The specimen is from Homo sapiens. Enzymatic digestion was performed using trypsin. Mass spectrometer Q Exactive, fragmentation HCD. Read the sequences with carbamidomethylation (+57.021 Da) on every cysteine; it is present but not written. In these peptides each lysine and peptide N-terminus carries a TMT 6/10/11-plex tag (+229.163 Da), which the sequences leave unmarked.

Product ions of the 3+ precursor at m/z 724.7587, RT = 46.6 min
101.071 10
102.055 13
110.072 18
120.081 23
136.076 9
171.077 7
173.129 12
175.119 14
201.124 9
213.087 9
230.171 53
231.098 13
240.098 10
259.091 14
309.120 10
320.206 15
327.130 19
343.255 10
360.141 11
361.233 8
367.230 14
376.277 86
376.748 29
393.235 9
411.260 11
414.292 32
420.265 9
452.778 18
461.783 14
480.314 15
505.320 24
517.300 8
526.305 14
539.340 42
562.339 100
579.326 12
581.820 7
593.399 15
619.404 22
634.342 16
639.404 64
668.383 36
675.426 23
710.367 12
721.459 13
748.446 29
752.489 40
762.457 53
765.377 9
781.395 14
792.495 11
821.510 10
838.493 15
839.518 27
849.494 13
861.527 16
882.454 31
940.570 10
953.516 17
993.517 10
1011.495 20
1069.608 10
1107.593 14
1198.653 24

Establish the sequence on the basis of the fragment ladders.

The 3+ precursor ion, m/z 724.7587, has neutral mass 2171.254 Da.

The y ladder begins at 19.018 (water plus a proton) and is read from the C-terminus:
y1 376.277: +357.259 = K(+229.16)
y2 505.320: +129.043 = E
y3 562.339: +57.019 = G
y4 675.426: +113.087 = L/I
y5 762.457: +87.031 = S
y6 861.527: +99.070 = V
Beyond the last y ion, up to the whole peptide (MH+): 1310.73 = an unresolved gap

b ladder as read from the N-terminus, with a proton (1.007) as the base:
b1 343.255: +342.248 = L/I with the terminal +229.16
b2 414.292: +71.037 = A
b4 639.404: +225.112 = possibly P + Q
b5 752.489: +113.085 = L/I
b6 839.518: +87.029 = S
b7 940.570: +101.052 = T
b8 1069.608: +129.038 = E
b9 1198.653: +129.045 = E

From b 1198.653, y 861.527 and the neutral mass: 113.09 = L/I

That gives LA<225.112>LSTEELVSLGEK; these steps do not settle the rest. I and L are not distinguished.

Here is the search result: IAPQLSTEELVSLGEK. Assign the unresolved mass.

225.112 = PQ (calculated 225.111)
Total: 2171.245 Da calculated, 2171.254 Da from the precursor.

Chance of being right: 99%
Interpreted peaks: 101.071: imm. Q | 102.055: imm. E | 173.129: internal-LS-CO | 201.124: internal-LS | 213.087: internal-TE-H2O | 230.171: tag ion | 231.098: internal-TE | 259.091: internal-EE | 343.255: b1 | 360.141: internal-TEE | 376.277: y1 | 414.292: b2 | 505.320: y2 | 562.339: y3 | 639.404: b4 | 675.426: y4 | 752.489: b5 | 762.457: y5 | 821.510: b6-H2O | 839.518: b6 | 861.527: y6 | 940.570: b7 | 1069.608: b8 | 1198.653: b9